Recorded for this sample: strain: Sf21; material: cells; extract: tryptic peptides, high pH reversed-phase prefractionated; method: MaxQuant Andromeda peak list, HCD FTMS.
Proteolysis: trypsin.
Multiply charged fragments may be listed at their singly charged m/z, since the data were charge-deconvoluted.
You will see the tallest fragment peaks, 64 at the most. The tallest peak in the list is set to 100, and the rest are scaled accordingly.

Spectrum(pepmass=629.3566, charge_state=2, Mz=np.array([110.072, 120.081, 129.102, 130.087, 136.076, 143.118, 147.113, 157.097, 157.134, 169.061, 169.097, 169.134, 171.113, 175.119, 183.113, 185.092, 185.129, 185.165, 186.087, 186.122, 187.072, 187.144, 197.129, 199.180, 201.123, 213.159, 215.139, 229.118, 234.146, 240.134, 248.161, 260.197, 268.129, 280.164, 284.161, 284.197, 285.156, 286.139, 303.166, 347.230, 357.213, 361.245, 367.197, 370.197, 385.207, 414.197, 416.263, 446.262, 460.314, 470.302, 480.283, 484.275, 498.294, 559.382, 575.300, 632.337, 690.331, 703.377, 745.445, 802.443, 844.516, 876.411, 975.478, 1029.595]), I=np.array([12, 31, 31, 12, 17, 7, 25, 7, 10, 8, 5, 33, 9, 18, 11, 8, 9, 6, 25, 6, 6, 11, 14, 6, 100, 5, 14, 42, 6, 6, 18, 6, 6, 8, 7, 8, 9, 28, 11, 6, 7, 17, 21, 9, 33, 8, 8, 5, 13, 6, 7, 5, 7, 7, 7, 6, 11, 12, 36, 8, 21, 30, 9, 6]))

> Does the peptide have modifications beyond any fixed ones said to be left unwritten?
No, none to report.

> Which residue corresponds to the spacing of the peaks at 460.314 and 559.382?
The observed gap, 99.068, agrees with the residue mass of valine (V), 99.068.

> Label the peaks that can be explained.
a(2) 201.12, b(2) 229.12, y(7) 745.45, int(VGEV) 385.21, y(1)-H2O 129.10, b(3) 286.14, y(1) 147.11, y(8) 844.52, y(2) 248.16, y(3) 361.25, y(4) 460.31, y(1)-NH3 130.09, int(GQV) 285.16, b(4) 414.20, y(5) 559.38, y(10) 1029.60, b(3)-H2O 268.13

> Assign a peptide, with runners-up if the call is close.
DLGQVGEVVITK
Probability correct: 99%

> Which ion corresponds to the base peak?
m/z 201.123 corresponds to a(2), i.e. the first 2 residues (DL), charge 1+, minus CO.

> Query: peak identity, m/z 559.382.
m/z 559.382, ion y(5), the last 5 residues (VVITK), charge 1+.

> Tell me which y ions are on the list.
y1, y2, y3, y4, y5, y7, y8 and y10.